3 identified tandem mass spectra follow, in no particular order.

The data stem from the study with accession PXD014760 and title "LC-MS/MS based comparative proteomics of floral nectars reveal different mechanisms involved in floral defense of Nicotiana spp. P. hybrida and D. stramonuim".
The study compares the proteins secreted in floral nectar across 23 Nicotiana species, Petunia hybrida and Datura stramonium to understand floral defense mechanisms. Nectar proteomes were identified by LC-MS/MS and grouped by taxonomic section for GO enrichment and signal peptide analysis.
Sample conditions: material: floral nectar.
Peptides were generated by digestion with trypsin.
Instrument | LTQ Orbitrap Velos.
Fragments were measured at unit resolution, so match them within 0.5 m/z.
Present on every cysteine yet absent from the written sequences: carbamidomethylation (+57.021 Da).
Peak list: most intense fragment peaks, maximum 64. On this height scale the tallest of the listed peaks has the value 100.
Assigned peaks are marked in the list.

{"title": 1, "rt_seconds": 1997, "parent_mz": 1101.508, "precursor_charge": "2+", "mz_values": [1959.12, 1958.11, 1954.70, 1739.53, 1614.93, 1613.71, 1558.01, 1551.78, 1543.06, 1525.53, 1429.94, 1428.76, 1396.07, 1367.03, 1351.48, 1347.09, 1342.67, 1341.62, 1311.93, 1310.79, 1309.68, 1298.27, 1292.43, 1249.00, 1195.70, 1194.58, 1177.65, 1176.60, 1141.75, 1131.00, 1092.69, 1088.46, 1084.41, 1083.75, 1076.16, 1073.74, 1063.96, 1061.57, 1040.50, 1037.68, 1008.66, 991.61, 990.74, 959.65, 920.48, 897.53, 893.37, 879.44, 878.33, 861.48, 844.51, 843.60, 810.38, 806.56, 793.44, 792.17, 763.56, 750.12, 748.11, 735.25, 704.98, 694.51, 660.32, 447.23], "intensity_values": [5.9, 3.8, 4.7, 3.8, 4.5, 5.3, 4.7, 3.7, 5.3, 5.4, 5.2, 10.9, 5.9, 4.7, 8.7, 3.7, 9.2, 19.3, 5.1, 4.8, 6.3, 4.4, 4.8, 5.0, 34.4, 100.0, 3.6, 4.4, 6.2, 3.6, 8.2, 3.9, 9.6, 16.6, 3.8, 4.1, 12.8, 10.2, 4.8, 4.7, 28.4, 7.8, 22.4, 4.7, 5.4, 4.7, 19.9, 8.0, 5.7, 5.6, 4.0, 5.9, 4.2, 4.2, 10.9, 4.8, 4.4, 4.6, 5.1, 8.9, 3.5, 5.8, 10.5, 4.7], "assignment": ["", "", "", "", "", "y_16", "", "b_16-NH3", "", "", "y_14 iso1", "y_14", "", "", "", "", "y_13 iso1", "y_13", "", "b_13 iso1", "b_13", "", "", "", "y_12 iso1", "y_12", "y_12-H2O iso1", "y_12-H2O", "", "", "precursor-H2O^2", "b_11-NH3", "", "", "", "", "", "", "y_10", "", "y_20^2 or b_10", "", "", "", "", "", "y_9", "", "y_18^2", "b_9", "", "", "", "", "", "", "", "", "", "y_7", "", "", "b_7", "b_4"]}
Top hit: DAFIAAANSFPGFGTTGDDTAR
Confidence: 90%
Alternatives: none in contention

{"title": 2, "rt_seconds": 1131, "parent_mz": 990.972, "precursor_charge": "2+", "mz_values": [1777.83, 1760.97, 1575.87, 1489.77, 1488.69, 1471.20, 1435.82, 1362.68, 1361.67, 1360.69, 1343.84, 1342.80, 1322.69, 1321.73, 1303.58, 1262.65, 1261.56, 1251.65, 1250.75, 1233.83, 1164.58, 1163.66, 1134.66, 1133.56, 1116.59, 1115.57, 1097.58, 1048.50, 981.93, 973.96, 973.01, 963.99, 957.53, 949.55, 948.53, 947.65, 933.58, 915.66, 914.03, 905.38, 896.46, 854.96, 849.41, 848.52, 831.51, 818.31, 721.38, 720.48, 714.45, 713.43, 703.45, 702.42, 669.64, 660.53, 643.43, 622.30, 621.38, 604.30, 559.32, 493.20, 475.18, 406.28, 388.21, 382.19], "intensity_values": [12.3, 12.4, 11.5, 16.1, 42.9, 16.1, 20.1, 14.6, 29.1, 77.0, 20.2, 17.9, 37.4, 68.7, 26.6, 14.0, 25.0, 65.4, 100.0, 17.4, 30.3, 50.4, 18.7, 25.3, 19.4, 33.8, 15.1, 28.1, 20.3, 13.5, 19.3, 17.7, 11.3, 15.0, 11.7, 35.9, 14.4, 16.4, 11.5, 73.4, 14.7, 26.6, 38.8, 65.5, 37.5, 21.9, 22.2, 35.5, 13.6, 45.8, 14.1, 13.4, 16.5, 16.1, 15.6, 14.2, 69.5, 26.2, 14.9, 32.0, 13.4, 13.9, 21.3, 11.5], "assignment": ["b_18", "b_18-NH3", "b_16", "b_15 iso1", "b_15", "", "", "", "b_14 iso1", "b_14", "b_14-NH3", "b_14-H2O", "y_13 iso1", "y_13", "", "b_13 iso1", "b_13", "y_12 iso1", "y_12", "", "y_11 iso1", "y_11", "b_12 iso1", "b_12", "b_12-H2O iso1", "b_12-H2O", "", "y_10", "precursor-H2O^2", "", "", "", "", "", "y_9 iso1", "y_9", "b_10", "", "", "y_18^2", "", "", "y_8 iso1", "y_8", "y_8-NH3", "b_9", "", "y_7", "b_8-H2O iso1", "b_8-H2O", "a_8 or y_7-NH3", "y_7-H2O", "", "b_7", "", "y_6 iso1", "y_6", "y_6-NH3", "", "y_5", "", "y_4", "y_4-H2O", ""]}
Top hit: TATSGELASDTVQVQSSN[+0.9840]GK
Confidence: 90%
Alternatives: none in contention

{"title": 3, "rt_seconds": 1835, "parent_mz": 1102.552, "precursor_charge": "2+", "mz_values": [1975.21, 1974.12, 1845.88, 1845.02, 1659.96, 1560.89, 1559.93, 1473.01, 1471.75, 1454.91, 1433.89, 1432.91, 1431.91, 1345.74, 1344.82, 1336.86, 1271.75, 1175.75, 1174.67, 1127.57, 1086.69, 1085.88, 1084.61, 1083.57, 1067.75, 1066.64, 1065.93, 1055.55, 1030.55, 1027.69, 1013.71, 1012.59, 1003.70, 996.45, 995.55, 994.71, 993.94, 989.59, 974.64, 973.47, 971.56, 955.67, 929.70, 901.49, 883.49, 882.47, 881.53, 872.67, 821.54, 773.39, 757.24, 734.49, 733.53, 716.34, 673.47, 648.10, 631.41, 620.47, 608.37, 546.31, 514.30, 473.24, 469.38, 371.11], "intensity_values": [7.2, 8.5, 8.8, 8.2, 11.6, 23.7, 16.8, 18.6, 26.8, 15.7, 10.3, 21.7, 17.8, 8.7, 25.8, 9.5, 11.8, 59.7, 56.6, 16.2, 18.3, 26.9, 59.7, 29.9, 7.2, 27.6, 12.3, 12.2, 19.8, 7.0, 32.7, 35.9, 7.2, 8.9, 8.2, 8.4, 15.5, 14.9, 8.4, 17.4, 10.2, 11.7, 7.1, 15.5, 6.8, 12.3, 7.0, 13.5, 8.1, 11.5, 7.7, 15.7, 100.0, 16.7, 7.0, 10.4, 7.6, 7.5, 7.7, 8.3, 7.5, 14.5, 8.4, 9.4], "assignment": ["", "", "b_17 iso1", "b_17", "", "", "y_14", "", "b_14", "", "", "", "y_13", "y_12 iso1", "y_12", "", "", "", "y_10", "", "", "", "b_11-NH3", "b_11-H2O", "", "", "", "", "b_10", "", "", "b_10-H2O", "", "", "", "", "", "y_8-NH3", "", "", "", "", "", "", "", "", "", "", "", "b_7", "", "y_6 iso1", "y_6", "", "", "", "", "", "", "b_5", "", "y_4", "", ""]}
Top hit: LSCGQVQSGLAPCLPYLQGR
Confidence: 90%
Alternatives: none in contention